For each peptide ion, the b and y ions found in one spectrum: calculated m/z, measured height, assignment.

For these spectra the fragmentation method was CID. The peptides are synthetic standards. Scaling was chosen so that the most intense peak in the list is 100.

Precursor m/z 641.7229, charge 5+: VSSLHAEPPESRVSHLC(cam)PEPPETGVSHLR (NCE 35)
213.135 3 y3++
256.651 5 y4++
257.149 3 y7+++
262.645 1 b5++
274.140 3 b3+
288.203 5 y2+
306.185 2 y5++
334.696 7 y6++
364.865 3 y10+++
385.219 14 y7++
387.224 3 b4+
425.262 10 y3+
440.230 15 y12+++
459.738 1 b9++
463.909 3 b13+++
492.920 1 b14+++
493.573 5 y13+++
498.267 7 y9++
512.294 37 y4+
524.283 7 b5+
531.268 4 y14+++
538.606 11 b15+++
546.793 100 y10++
567.775 5 b11++
576.301 11 b16+++
576.954 9 y15+++
595.320 7 b6+
605.965 7 y16+++
611.362 58 y5+
629.644 30 b17+++
659.841 37 y12++
661.995 2 b18+++
668.384 18 y6+
695.360 6 b13++
705.009 95 b19+++
720.032 10 y19+++
724.362 20 b7+
737.360 12 b20+++
738.876 8 b14++
739.856 12 y13++
769.432 13 y7+
795.397 6 y21+++
796.398 7 y14++
807.405 39 b15++
812.725 32 b22+++
821.415 5 b8+
827.748 8 y22+++
846.408 5 b23+++
863.947 19 b16++
865.415 29 b24+++
870.763 3 y23+++
894.442 3 y24+++
898.474 15 y8+
918.468 1 b9+
927.448 2 b26+++
943.963 21 b17++
995.527 3 y9+
1047.510 5 b10+
1057.010 13 b19++
1092.580 4 y10+

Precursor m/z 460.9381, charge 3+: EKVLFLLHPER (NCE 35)
269.640 15 y4++
382.724 23 y6++
401.214 31 y3+
456.259 31 y7++
512.801 31 y8++
538.273 15 y4+
562.335 100 y9++

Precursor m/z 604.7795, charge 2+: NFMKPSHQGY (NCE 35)
182.081 3 y1+
262.119 30 b2+
367.161 9 y3+
393.159 45 b3+
421.703 4 b7++
474.224 8 y8++
485.732 50 b8++
504.220 15 y4+
514.243 19 b9++
521.254 2 b4+
547.758 17 y9++
591.252 3 y5+
618.307 1 b5+
688.305 100 y6+
705.339 3 b6+
816.400 36 y7+
842.398 38 b7+
947.440 48 y8+

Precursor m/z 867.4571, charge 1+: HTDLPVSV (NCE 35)
354.141 21 b3+
401.239 24 y4+
467.225 100 b4+
514.324 17 y5+
564.278 5 b5+
629.350 2 y6+
663.346 45 b6+
730.398 3 y7+
750.378 31 b7+

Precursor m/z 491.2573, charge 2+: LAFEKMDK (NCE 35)
147.113 3 y1+
185.128 15 b2+
262.140 3 y2+
332.197 3 b3+
393.180 8 y3+
399.197 100 y6++
418.205 1 b7++
434.715 48 y7++
461.239 6 b4+
521.275 12 y4+
589.334 2 b5+
650.318 19 y5+
720.375 5 b6+
797.386 76 y6+
835.402 21 b7+
868.423 14 y7+